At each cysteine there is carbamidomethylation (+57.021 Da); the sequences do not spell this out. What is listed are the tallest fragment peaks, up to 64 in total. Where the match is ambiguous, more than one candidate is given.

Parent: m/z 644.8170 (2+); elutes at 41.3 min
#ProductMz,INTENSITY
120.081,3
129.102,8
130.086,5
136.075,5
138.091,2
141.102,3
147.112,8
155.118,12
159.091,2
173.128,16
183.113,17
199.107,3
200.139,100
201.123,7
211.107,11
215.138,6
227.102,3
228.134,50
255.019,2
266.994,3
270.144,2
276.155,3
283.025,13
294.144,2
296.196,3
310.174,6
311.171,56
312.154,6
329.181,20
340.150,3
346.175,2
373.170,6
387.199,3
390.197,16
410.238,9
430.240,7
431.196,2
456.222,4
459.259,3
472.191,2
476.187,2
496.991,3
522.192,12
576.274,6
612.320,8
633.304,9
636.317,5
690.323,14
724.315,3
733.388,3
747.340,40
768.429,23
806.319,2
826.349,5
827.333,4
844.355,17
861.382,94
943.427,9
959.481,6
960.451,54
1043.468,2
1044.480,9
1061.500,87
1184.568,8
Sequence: NLTVNGGGWNEK
Estimated probability: 99%
Alternatives: none
Molecular formula: C55H85N17O19
Monoisotopic mass: 1287.6208 Da
Error: -1.0 ppm
Protein match: Protein LYRIC (MTDH, Q86UE4)
Position in protein: 278-289
Stretches of unproven order: N1-L2
Identified fragments: 147.112 [y(1)]; 276.155 [y(2)]; 390.197 [y(3)]; 576.274 [y(4)]; 633.304 [y(5)]; 690.323 [y(6)]; 747.340 [y(7)]; 861.382 [y(8)]; 431.196 [y(8)^2]; 960.451 [y(9)]; 1061.500 [y(10)]; 228.134 [b(2)]; 329.181 [b(3)]; 129.102 [y(1)-H2O]; 130.086 [y(1)-NH3]; 373.170 [y(3)-NH3]; 844.355 [y(8)-NH3]; 943.427 [y(9)-NH3]; 1044.480 [y(10)-NH3]; 211.107 [b(2)-NH3]; 311.171 [b(3)-H2O]; 312.154 [b(3)-NH3]; 410.238 [b(4)-H2O]; 200.139 [a(2)]; 173.128 [int TV-CO]; 183.113 [int TV-H2O]; 201.123 [int TV]; 215.138 [int LT]; 159.091 [imm W]

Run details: The sample material stems from Homo sapiens. The fragments were produced by HCD.